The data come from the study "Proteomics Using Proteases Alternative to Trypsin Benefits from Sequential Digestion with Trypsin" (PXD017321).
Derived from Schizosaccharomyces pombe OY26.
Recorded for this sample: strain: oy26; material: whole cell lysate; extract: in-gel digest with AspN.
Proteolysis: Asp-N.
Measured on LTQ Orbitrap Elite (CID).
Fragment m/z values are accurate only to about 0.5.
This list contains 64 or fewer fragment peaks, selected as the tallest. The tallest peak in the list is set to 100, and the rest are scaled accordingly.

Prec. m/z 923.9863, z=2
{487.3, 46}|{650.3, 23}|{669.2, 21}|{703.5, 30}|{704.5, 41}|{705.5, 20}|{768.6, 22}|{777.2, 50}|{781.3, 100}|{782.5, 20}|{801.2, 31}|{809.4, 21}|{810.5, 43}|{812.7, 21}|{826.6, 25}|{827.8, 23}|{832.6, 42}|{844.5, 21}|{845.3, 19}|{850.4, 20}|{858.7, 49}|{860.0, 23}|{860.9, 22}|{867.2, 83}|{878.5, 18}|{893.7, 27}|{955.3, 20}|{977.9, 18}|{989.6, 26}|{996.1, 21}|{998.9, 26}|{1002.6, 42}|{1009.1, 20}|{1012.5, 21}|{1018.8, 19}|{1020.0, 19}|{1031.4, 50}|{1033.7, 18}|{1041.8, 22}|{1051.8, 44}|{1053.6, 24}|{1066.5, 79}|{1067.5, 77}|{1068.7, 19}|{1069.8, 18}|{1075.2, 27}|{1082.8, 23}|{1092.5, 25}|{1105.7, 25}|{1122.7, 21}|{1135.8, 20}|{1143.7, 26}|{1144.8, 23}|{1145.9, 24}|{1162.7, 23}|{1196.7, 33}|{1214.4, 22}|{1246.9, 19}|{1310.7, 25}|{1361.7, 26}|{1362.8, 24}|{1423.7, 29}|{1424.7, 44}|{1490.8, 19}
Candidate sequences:
#1 DLKEFAKSFPFLEYL (prob. 0.99)
Chemical formula: C91H131N17O24; Backbone bonds with an ion: 10 of 14; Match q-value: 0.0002; Protein's organism: Schizosaccharomyces pombe; Order not fixed by the main ion series: D1-K3, S8-F9, P10-F11
Fragment annotation:
704.5 → b6
705.5 → b6 13C
777.2 → b13^2
781.3 → y6
782.5 → y6 13C
832.6 → b7
858.7 → b14^2
1066.5 → b9
1143.7 → y9
1144.8 → y9 13C
1214.4 → y10
1310.7 → b11
1361.7 → y11
1362.8 → y11 13C
1423.7 → b12
1490.8 → y12